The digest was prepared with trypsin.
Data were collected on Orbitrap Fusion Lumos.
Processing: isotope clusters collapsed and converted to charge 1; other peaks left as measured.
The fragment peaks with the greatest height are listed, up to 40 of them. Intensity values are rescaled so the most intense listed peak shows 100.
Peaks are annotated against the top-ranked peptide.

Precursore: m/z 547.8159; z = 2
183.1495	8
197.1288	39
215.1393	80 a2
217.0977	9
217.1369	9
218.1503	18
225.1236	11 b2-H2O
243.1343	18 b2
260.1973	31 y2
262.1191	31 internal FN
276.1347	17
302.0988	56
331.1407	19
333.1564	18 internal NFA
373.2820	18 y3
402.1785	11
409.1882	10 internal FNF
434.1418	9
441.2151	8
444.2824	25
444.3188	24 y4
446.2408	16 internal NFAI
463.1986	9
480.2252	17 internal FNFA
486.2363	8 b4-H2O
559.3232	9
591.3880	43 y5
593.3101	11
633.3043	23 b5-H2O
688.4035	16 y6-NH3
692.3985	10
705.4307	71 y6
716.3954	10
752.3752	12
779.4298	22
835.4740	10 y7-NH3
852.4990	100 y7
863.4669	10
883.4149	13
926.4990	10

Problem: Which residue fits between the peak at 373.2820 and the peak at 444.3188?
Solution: Measured gap 71.0368 versus residue mass 71.0371: a match to alanine (A).

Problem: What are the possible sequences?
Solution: ELFNFAIIK
Match confidence: 0.99

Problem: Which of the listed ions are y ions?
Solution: y2, y3, y4, y5, y6 and y7.

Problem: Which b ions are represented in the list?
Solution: b2.

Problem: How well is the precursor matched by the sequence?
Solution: Calc. m/z 547.8159, error +0.1 ppm.